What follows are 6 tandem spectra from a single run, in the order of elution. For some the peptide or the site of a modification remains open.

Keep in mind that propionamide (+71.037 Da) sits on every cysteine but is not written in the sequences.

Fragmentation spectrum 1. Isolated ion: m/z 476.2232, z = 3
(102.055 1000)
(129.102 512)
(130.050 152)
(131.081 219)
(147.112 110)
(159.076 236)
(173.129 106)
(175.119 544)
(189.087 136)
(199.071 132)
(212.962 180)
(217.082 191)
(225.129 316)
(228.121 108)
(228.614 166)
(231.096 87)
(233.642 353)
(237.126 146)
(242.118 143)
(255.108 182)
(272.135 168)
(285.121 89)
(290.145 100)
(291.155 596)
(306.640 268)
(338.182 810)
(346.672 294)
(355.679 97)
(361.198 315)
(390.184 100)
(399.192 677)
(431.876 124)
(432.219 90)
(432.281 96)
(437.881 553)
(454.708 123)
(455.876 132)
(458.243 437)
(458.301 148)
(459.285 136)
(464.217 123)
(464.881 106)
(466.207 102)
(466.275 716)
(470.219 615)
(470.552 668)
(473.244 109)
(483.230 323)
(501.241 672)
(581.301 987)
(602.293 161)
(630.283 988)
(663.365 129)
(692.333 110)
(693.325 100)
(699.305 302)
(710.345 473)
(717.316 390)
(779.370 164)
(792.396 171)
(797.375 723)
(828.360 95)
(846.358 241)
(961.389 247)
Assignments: imm E (102.055), y1 (175.119), int(ES-CO) (189.087), int(ES-H2O) (199.071), int(ES) (217.082), y3-NH3^2 (225.129), int(TE) (231.096), y3^2 (233.642), b4-H2O^2 (242.118), b2-NH3 (255.108), b2 (272.135), y4^2 (291.155), b5-H2O^2 (306.640), y2 (338.182), y5-H2O^2 (346.672), y5^2 (355.679), y6-H2O^2 (390.184), y6^2 (399.192), y10^3 (437.881), y7-H2O^2 (454.708), y3 (466.275), precursor-H2O^3 (470.219), precursor-NH3^3 (470.552), a4 (473.244), b4-H2O (483.230), b4 (501.241), y4 (581.301), a5 (602.293), b5 (630.283), y5-H2O (692.333), y5-NH3 (693.325), b6-H2O (699.305), y5 (710.345), b6 (717.316), y6-H2O (779.370), y6 (797.375), b7 (846.358), b8 (961.389)
Ranked matches: {"N[+0.9840]RQTESEDKYR": 0.99}
Monoisotopic mass: 1425.6484 Da
Matched intensity: 77%
Backbone bonds with an ion: 9 of 10
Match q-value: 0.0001

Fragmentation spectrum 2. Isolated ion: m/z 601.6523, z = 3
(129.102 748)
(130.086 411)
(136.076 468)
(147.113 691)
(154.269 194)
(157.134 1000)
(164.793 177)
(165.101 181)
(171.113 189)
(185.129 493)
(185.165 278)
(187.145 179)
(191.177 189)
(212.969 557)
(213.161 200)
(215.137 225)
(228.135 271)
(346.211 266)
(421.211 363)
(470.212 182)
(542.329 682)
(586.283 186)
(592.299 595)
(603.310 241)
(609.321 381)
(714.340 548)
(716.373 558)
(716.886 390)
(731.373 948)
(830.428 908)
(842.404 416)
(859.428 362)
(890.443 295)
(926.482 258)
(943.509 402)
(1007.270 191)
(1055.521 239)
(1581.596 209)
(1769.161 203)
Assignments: y1-H2O (129.102), y1-NH3 (130.086), imm Y (136.076), y1 (147.113), b2 (171.113), int(VL-CO) (185.165), int(VL) (213.161), b3 (228.135), y3 (346.211), y5-NH3 (586.283), y5 (603.310), y6-NH3 (714.340), y6 (731.373), y7 (830.428), b9-NH3 (842.404), b9 (859.428), y8-NH3 (926.482), y8 (943.509)
Ranked matches: {"LGGNYGPTVLVQQEAQK via the M+1 peak": 0.98}
Monoisotopic mass: 1800.9370 Da
Matched intensity: 51%
Backbone bonds with an ion: 8 of 16
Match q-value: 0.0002
Organism: Bos taurus

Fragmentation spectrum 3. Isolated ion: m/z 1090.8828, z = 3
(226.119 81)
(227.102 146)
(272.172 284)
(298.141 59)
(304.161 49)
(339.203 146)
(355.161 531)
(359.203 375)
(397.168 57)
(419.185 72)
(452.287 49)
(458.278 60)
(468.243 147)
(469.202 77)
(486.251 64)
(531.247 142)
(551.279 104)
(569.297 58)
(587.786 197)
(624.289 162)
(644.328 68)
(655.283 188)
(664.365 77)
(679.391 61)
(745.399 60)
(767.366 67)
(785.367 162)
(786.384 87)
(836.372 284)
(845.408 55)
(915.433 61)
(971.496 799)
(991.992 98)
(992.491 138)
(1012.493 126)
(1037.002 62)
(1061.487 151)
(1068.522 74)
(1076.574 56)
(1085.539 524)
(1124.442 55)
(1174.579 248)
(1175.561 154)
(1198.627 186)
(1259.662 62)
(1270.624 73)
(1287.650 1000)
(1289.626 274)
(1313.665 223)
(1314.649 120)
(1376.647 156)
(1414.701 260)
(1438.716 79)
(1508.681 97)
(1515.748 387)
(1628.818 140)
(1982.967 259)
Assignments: int(PQ) (226.119), int(PE) (227.102), y2 (272.172), int(PQL) (339.203), int(PEQ) (355.161), y3 (359.203), b3 (397.168), int(PQLI) (452.287), y4 (458.278), int(IPEQ) (468.243), y8^2 (486.251), b9^2 (531.247), int(PDPQL) (551.279), int(PEQIT) (569.297), b10^2 (587.786), b5 (624.289), b11^2 (644.328), int(PDPQLI) (664.365), y6 (745.399), b7 (836.372), y8 (971.496), y17^2 (991.992), y17^2 13C (992.491), b9 (1061.487), y9-NH3 (1068.522), y9 (1085.539), b10 (1174.579), y10 (1198.627), a11 (1259.662), b11-NH3 (1270.624), b11 (1287.650), y11 (1313.665), y23-H2O^2 (1314.649), y12 (1414.701), y13 (1515.748), y14 (1628.818), y17 (1982.967)
Ranked matches: {"MQHLNPDPQLIPEQITTDINPECLVSPR via the M+1 peak": 0.98}
Monoisotopic mass: 3268.6220 Da
Matched intensity: 80%
Backbone bonds with an ion: 17 of 27
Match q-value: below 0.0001
Organism: Bos taurus

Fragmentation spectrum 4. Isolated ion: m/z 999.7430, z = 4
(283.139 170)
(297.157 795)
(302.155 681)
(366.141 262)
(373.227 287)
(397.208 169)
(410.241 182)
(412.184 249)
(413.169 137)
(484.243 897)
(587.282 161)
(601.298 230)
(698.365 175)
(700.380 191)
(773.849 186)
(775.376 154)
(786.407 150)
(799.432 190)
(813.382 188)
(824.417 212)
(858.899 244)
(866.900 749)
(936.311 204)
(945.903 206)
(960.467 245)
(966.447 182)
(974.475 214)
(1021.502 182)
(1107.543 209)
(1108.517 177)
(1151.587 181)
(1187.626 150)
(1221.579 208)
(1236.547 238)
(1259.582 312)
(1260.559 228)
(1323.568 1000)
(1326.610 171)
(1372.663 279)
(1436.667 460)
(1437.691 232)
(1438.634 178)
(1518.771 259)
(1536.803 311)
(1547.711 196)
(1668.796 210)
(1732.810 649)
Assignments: int(PAN) (283.139), int(PAQ) (297.157), b3 (302.155), y3 (397.208), int(PAQI) (410.241), int(PANE) (412.184), y4 (484.243), b6 (587.282), y6 (698.365), b7 (700.380), y13-H2O^2 (773.849), b8 (799.432), y15^2 (866.900), y8 (960.467), y36^4 (974.475), y10 (1236.547), y11-CH4SO (1259.582), y11 (1323.568), y12-CH4SO (1372.663), y12 (1436.667), b15-H2O (1518.771), b15 (1536.803), y28^2 (1547.711), y15 (1732.810)
Ranked matches: {"VMAVDALVTSHPLTTPANEVNTPAQISEM[+15.9949]FDTISYSK via the M+2 peak": 0.80}

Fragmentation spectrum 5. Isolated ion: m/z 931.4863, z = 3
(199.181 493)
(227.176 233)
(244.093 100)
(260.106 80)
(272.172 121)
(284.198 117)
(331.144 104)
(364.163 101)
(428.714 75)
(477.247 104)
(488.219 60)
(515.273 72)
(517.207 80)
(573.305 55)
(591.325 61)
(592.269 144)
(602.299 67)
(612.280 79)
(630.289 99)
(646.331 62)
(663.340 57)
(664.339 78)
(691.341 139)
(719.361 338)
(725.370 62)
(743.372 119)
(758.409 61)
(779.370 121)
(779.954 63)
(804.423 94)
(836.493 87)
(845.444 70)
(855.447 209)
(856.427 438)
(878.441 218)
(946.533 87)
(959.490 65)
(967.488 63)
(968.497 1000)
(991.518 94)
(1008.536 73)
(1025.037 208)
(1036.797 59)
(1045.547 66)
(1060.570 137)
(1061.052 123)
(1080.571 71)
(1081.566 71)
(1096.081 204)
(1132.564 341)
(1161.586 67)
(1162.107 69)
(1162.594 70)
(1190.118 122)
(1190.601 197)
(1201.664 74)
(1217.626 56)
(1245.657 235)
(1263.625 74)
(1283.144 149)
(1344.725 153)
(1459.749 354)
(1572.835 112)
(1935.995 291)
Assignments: a2 (199.181), b2 (227.176), int(GEG) (244.093), int(GMA) (260.106), y2 (272.172), b3 (284.198), int(GMAA) (331.144), int(PEH) (364.163), y7^2 (428.714), int(IPEH) (477.247), y4 (515.273), int(PEHID) (592.269), int(PEHIDV) (691.341), y6 (719.361), b8-H2O (725.370), b8 (743.372), y14^2 (855.447), y7 (856.427), y16-H2O^2 (959.490), y17^2 (1025.037), y18^2 (1060.570), y19^2 (1096.081), y9 (1132.564), y20^2 (1161.586), y21^2 (1190.118), y10 (1245.657), y23^2 (1283.144), y11 (1344.725), y12 (1459.749), y13 (1572.835), b18 (1935.995)
Ranked matches: {"ILGEGMAAIPEHIDVIYLHGFGWPR via the M+1 peak": 0.99}
Monoisotopic mass: 2790.4316 Da
Matched intensity: 60%
Backbone bonds with an ion: 17 of 24
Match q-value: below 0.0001
Organism: Bos taurus

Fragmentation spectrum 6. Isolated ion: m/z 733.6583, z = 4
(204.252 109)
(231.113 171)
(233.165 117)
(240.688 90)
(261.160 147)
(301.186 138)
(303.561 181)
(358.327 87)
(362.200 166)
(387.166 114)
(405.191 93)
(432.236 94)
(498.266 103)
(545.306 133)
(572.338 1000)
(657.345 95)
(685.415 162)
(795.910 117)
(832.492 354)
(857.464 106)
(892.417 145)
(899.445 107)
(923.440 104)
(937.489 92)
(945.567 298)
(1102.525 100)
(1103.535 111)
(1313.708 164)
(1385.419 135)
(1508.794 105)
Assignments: b2-H2O (231.113), int(LF-CO) (233.165), int(LF) (261.160), y3 (362.200), int(APSM) (387.166), y5 (572.338), y6 (685.415), y7 (832.492), b9 (892.417), y8 (945.567)
Ranked matches: {"FTAPSMASVLEQLNVINGILFIPLSQK via the M+1 peak": 0.55}

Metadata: The origin of the sample is Bos taurus. The sample: strain: German Holstein; material: kidney cortex and medulla; medium: total mixed ration, 15% crude protein. Cleavage enzyme: trypsin. Mass spectrometer used: Q Exactive HF.